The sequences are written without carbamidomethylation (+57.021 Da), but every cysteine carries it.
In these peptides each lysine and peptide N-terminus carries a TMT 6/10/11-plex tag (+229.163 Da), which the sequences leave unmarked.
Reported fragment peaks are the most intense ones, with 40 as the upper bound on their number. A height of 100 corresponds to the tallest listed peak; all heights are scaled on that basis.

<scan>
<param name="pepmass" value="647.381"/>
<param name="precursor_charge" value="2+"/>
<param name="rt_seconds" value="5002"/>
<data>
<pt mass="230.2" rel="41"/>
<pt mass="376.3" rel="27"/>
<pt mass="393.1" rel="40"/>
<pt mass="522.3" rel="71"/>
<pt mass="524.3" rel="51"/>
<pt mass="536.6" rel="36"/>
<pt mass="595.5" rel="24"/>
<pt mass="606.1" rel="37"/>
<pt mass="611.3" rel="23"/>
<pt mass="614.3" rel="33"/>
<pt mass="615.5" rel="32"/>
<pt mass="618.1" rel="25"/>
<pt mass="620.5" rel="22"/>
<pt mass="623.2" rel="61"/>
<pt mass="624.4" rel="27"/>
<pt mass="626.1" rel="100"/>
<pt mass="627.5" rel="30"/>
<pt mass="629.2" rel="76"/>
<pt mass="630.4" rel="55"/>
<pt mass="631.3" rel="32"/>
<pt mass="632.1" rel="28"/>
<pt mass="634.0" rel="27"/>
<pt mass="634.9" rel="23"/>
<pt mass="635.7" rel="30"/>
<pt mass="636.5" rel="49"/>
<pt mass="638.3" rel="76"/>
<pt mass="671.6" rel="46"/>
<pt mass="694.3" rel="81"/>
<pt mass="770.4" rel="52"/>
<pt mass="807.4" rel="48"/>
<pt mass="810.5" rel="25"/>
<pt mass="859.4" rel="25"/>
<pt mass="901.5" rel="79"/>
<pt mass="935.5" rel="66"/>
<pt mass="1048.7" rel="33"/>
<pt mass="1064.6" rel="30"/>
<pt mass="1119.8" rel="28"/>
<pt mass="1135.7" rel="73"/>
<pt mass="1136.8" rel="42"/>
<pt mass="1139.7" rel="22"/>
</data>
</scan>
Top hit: YMVALQIAR, almost certain
Modified residues: only the fixed ones; Calculated monoisotopic mass: 1292.7478 Da; Protein: Transcription elongation factor SPT6 (SUPT6H, Q7KZ85); Protein positions: 590-598; Taxon: Homo sapiens; Measured neutral mass: 1292.747 Da; Residues whose order the peaks leave open: none
Matched peaks:
671.6: y6
770.4: y7
901.5: y8
393.1: b1
524.3: b2
623.2: b3
694.3: b4
807.4: b5
935.5: b6
1048.7: b7
1119.8: b8
595.5: a3
638.3: parent-H2O²⁺

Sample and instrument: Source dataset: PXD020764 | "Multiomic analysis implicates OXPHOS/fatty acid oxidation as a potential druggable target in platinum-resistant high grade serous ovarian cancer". Material from Homo sapiens was analysed. The sample: material: cells; health: high grade serous ovarian cancer; extract: acetyl-lysine peptide enrichment (acetylome); multiplexed conditions: cell line pairs (platinum-sensitive and resistant), carboplatin 8 h, 24 h or vehicle, plus bridge channel. Proteins were digested with trypsin. The peptide ions were fragmented by CID; the mass spectrometer was Orbitrap Fusion. Fragments were measured at unit resolution, so match them within 0.5 m/z.